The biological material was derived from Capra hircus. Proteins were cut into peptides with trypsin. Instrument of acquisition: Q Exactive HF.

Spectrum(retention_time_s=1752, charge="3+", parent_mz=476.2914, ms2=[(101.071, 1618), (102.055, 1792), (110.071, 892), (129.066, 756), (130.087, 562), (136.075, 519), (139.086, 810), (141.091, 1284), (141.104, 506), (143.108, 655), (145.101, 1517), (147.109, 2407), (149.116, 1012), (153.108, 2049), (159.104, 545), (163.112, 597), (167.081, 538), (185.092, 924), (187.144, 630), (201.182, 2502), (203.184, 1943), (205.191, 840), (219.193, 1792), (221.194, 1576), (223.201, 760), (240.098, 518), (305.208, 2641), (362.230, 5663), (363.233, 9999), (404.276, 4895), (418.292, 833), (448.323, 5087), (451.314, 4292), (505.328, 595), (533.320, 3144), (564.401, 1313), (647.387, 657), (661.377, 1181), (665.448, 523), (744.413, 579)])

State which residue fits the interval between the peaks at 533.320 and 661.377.
Difference 128.057, in line with glutamine (Q) (residue mass 128.059).

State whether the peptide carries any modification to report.
Yes, the peptide carries an iTRAQ 8-plex tag on the N-terminus and an iTRAQ 8-plex tag on K7.

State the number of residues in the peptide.
It contains 7 residues.

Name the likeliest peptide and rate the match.
[+304.2054]-VEQTTLK[+304.2054]
Match confidence: almost certain, 99%

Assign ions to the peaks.
immonium Q (101.071); immonium E (102.055); tag ion (305.208); b1 (404.276); y1 (451.314); a2 (505.328); b2 (533.320); y2 (564.401); b3 (661.377); y3 (665.448); b4-H2O (744.413)

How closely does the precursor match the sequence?
Against the calculated m/z of 476.2957, the error is -9.0 ppm.